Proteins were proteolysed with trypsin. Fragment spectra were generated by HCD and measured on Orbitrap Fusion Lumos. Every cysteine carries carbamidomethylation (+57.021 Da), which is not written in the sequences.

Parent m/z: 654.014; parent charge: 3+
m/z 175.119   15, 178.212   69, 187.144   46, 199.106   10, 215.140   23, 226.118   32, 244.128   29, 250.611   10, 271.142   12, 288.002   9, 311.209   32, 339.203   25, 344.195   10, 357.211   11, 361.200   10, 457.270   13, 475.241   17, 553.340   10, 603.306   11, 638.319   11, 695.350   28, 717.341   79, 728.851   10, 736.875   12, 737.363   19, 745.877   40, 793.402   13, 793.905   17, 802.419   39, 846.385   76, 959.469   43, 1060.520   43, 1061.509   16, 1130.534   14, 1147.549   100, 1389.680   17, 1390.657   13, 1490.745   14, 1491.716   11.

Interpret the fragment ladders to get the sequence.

The precursor sits at m/z 654.014 with charge 3+, so the neutral mass is 1959.020 Da.

From a start of water plus a proton (19.018), the y ions read from the C-terminal end:
y1 175.119: +156.101 = R
y2 361.200: +186.081 = W
y3 475.241: +114.041 = N
y4 603.306: +128.065 = Q
y5 717.341: +114.035 = N
y6 846.385: +129.044 = E
y7 959.469: +113.084 = L/I
y8 1060.520: +101.051 = T
y9 1147.549: +87.029 = S
y? 1389.680: +242.131 = maybe E + L/I, or K + N; order not shown
y? 1490.745: +101.065 = T
Last y -> MH+ (whole peptide): 469.28 = a gap, not read here

Here is the b series, read from the N-terminus and starting from a proton (1.007):
b? 244.128: +243.121 = maybe D + K, or G + W, or R + S; order not shown
b? 357.211: +113.083 = L/I

Between the cleavages of b 357.211 and y 1490.745, by the precursor mass: 113.08 = L/I

These steps get as far as [gap 243.121]LLT[gap 242.131]STLENQNWR, leaving the gaps open. Read L as L or I.

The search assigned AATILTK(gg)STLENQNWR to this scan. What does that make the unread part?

243.121 Da is AAT, whose residues add up to 243.122.
242.131 Da is K(gg), whose residues add up to 242.138.
Calculated mass 1959.017 Da; observed 1959.020 Da.

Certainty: 99%
Labelled peaks: y1+ 175.119, y2+ 361.200, y3+ 475.241, y4+ 603.306, y5+ 717.341, y6+ 846.385, y7+ 959.469, y8+ 1060.520, y9+ 1147.549, y10+ 1389.680, y10++ 695.350, y11+ 1490.745, y11++ 745.877, y12++ 802.419, b3+ 244.128, b4+ 357.211, y9-NH3+ 1130.534, y11-H2O++ 736.875, y11-NH3++ 737.363, y12-H2O++ 793.402, y12-NH3++ 793.905, b3-H2O+ 226.118, b4-H2O+ 339.203, b6-H2O+ 553.340, internal TI-CO 187.144, internal TI 215.140, internal TK(gg) 344.195